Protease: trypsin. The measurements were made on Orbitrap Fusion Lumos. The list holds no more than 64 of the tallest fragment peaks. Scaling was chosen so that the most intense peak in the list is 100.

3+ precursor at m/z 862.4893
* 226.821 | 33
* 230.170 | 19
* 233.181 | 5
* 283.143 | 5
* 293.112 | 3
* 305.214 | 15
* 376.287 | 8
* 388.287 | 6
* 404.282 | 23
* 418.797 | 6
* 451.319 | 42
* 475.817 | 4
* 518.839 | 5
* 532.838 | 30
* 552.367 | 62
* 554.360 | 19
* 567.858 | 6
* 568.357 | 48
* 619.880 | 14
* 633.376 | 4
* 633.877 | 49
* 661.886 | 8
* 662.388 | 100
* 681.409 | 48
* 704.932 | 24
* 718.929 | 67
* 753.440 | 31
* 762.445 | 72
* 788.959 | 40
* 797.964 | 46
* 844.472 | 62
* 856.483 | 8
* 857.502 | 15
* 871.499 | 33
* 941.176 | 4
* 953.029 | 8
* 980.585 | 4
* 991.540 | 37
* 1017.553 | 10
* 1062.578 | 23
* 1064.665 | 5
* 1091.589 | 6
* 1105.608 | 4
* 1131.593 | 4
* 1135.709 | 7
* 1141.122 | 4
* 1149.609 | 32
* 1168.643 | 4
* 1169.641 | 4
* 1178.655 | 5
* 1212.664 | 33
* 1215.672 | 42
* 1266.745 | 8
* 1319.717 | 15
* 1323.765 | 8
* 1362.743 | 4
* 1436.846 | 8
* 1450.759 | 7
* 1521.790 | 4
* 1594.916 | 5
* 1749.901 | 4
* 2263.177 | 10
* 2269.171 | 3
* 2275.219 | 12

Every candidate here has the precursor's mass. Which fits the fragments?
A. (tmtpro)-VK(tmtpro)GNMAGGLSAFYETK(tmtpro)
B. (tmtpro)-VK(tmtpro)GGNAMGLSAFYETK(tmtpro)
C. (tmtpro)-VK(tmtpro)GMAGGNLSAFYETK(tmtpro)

B. Count the b and y ions that match: 24 for A, 30 for B and 21 for C.

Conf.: confident, 99%
Labelled peaks: 451.319 [y1]; 552.367 [y2]; 681.409 [y3]; 844.472 [y4]; 991.540 [y5]; 1062.578 [y6]; 1149.609 [y7]; 1319.717 [y9]; 1450.759 [y10]; 1521.790 [y11]; 1091.589 [y15²⁺]; 404.282 [b1]; 418.797 [b2²⁺]; 475.817 [b4²⁺]; 1064.665 [b5]; 532.838 [b5²⁺]; 1135.709 [b6]; 568.357 [b6²⁺]; 1266.745 [b7]; 633.877 [b7²⁺]; 1323.765 [b8]; 662.388 [b8²⁺]; 1436.846 [b9]; 718.929 [b9²⁺]; 762.445 [b10²⁺]; 1594.916 [b11]; 797.964 [b11²⁺]; 871.499 [b12²⁺]; 953.029 [b13²⁺]; 1017.553 [b14²⁺]; 1131.593 [y7-H2O]; 753.440 [b10-H2O²⁺]; 788.959 [b11-H2O²⁺]; 376.287 [a1]; 856.483 [precursor-H2O³⁺]; 293.112 [internal YE]; 305.214 [tag ion]